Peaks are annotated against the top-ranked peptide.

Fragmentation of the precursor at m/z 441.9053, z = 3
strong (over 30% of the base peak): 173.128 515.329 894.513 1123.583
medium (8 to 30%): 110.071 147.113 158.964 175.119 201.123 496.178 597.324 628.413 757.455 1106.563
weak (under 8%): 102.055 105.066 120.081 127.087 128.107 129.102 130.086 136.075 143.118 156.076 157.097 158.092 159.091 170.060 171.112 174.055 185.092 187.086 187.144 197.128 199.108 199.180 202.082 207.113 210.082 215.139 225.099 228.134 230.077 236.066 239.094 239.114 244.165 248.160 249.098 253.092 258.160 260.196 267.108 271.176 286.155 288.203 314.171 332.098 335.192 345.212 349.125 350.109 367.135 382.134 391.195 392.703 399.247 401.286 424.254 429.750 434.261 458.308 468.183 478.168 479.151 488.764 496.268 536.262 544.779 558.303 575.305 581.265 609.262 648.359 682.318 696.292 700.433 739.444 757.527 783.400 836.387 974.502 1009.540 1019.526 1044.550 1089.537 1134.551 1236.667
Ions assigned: a2 = 173.128, y10 = 1123.583, y8 = 894.513, y5 = 515.329, y6 = 628.413, y7 = 757.455, y10-NH3 = 1106.563, immonium H = 110.071, int NDHE = 496.178, y1 = 175.119, b2 = 201.123, y9 = 1009.540, int NDH = 367.135, y4 = 458.308, y2 = 288.203, int HE = 267.108, int DH = 253.092, y11 = 1236.667, y2-NH3 = 271.176, y7-H2O = 739.444, b6 = 696.292, y1-NH3 = 158.092, int LG-CO = 143.118, int DHE = 382.134, y3 = 401.286, int DH-CO = 225.099, immonium E = 102.055, int IN = 228.134, int ND-CO = 202.082, y9-H2O²⁺ = 496.268, int HE-CO = 239.114, int LG = 171.112, int ND = 230.077, int HE-H2O = 249.098
Leading candidate: SINDHELGGIIR (99%)
Mods: none
Formula: C56H94N18O19
Calculated mass: 1322.6943 Da
Precursor error: -0.1 ppm
Matched intensity: 68%
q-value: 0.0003
Protein: Radical SAM domain protein (NVIE_007540, A0A060HP57)
Position in protein: 261-272
Observed mass: 1322.694 Da
Order not shown by the fragments: none

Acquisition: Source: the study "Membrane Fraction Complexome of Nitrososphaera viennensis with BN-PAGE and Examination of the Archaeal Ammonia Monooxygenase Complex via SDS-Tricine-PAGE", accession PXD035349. Sample source (organism): Nitrososphaera viennensis EN76. Membrane fractions were isolated by ultracentrifugation, solubilised with DDM and separated by 3-12% BN-PAGE or 15% SDS-Tricine-PAGE. Gel bands were reduced, alkylated and digested with trypsin, chymotrypsin or GluC, then desalted on C18 StageTips. Analysis by nanoLC-MS/MS on a Q Exactive HF-X with HCD. Conditions of this sample: strain: EN76; material: membrane fraction; medium: freshwater medium with ammonium chloride and pyruvate; setting: continuous bioreactor culture; extract: n-dodecyl-beta-D-maltoside solubilised membrane proteins, gel bands. The proteins were cleaved with trypsin. Where isotope peaks gave a fragment's charge, it was converted to its singly charged m/z.